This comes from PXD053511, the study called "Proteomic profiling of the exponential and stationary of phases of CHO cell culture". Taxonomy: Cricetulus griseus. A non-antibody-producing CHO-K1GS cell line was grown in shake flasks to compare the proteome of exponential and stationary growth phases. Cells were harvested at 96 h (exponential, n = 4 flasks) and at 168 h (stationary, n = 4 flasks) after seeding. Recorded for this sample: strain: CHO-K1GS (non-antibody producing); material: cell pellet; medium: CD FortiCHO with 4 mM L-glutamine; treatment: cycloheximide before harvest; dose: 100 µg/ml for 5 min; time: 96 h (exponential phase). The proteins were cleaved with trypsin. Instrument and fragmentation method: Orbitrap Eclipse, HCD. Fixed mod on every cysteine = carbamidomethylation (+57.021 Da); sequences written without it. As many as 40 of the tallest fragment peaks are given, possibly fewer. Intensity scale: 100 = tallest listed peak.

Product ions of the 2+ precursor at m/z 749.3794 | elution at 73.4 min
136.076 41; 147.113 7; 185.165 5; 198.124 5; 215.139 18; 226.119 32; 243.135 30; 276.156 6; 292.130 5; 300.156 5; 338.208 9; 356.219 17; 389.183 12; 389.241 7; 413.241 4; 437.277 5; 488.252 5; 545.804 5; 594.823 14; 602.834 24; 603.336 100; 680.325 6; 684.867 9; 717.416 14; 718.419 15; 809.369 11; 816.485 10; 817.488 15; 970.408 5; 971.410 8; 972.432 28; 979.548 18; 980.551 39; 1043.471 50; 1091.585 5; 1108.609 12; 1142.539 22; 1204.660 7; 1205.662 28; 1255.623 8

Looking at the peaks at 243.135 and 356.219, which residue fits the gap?
The two peaks differ by 113.084; this matches leucine or isoleucine (L/I), residue mass 113.084.

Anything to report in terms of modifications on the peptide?
None to report.

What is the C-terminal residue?
Lysine, written K.

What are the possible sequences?
ELLVAYEEEQFK
Confidence: very strong

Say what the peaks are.
y8: 1043.471
imm. Y: 136.076
b2: 243.135
y7: 972.432
y9: 1142.539
a2: 215.139
b3: 356.219
y6: 809.369
b3-H2O: 338.208
y10: 1255.623
y1: 147.113
y5: 680.325
b4-H2O: 437.277
Further peaks fit a co-eluting peptide: AGYPQYVSQILEK [z=2] - y2 276.156, b3 292.130, b4 389.183, y3 389.241, y6 717.416, y7 816.485, y8 979.548, y10 1204.660